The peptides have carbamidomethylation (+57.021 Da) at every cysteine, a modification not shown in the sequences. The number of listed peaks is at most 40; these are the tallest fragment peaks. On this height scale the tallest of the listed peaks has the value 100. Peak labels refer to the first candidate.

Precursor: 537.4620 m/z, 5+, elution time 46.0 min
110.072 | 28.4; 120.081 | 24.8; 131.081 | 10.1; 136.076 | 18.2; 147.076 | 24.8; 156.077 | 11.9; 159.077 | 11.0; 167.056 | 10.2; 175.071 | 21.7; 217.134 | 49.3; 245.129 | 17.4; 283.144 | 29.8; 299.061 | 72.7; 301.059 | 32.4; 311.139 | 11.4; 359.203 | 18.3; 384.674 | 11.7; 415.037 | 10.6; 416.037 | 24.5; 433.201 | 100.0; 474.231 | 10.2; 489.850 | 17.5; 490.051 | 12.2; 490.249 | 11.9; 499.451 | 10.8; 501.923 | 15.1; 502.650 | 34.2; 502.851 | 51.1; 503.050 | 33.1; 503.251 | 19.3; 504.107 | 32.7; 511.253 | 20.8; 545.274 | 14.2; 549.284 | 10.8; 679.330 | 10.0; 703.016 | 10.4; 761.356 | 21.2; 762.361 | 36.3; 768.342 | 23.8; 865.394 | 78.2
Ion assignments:
156.077 → y1
768.342 → y7
384.674 → y7++
865.394 → y8
433.201 → y8++
679.330 → y20+++
703.016 → y21+++
502.650 → y25^5
175.071 → b2
147.076 → a2
474.231 → int(PFSAA)
545.274 → int(PFSAAA)
110.072 → imm. H
120.081 → imm. F
502.851 → y25^5 isotope
503.050 → y25^5 2nd isotope
503.251 → y25^5 3rd isotope
Proposed sequence: SSPFSAAALAGHM[Oxidation]APVGHLPPFSHSGH - tentative, 60%
Measured neutral mass: 2682.274 Da

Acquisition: The sample derives from Homo sapiens. The technique used to fragment the peptides was HCD.